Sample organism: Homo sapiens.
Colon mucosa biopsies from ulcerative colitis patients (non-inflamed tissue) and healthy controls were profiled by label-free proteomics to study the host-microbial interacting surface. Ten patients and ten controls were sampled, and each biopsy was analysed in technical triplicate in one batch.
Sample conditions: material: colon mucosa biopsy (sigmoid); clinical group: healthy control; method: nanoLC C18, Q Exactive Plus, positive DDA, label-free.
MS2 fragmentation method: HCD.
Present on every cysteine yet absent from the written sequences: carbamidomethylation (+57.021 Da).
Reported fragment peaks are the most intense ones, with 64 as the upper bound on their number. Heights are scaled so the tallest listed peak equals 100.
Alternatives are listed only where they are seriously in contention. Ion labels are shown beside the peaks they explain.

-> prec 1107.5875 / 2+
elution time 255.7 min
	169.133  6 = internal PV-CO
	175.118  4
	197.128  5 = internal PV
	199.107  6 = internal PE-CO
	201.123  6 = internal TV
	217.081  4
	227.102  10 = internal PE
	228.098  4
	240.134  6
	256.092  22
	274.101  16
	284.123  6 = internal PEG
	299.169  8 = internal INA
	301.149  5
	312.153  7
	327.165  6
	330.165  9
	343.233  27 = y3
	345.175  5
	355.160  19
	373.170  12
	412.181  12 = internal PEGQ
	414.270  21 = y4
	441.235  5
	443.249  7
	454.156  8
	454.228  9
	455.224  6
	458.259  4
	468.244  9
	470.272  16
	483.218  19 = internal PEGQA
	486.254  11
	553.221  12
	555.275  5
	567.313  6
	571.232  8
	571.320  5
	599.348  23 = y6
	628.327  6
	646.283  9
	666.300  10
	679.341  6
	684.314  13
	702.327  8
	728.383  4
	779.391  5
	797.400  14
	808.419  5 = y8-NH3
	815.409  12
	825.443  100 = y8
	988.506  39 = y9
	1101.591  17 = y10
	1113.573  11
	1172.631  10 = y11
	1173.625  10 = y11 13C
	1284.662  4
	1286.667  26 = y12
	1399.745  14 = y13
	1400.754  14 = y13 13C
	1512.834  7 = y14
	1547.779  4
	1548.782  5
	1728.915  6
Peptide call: (+42.01)-GTVLCELINALYPEGQAPVK (90%)
Mods: acetylation on the N-terminus
Formula: C99H160N24O31S
Mass error: +9.1 ppm
Explained intensity: 53%
Bond coverage: 10 of 19
Precursor neutral mass: 2213.160 Da
Order not shown by the fragments: G1-E6, P13-E14, G15-Q16, P18-K20